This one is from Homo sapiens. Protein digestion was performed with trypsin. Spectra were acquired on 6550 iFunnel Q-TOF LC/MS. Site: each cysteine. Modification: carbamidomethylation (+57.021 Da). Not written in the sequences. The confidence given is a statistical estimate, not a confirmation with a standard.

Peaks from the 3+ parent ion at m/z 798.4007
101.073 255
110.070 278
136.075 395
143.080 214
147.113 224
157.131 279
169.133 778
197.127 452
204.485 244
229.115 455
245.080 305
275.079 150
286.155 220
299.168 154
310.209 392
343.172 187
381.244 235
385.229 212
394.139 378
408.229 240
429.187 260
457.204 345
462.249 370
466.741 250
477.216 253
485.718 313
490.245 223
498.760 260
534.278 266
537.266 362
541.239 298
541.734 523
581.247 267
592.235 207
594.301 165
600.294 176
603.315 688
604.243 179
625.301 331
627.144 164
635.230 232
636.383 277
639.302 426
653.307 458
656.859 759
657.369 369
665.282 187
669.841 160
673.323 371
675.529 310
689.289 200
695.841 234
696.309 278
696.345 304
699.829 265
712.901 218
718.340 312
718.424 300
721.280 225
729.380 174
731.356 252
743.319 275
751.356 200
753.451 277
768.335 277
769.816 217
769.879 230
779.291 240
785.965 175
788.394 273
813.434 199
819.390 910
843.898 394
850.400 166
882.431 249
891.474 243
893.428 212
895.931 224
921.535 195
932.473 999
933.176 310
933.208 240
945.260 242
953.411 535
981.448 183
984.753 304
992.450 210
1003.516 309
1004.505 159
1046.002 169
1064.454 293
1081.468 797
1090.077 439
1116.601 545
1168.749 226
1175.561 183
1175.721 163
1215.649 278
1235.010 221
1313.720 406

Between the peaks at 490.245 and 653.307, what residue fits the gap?
Gap of 163.062 observed, consistent with residue mass 163.063 for tyrosine (Y).

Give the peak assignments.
{"147.113": "y1 +K", "603.315": "y5", "718.340": "y6 +D", "819.390": "y7 +T", "932.473": "y8 +I", "466.741": "y8++", "1003.516": "y9 +A", "1116.601": "y10 +L", "1215.649": "y11 +V", "656.859": "y12++ +P", "813.434": "y15++ +GQQ", "286.155": "b2 +VW", "343.172": "b3 +G", "490.245": "b4 +F", "653.307": "b5 +Y", "768.335": "b6 +D", "953.411": "b8 +GQ", "1081.468": "b9 +Q", "1046.002": "y19-NH3++", "1064.454": "b9-NH3", "462.249": "a4", "136.075": "imm(Y)"}

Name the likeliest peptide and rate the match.
VWGFYDGQQPVLAITDPDMIK - secure, 99%

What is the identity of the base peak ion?
It is y8 at m/z 932.473: the last 8 residues (ITDPDMIK), charge 1+.

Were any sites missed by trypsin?
It has none.

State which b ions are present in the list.
b2, b3, b4, b5, b6, b8 and b9.

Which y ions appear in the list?
y1, y5, y6, y7, y8, y9, y10, y11, y12 and y15.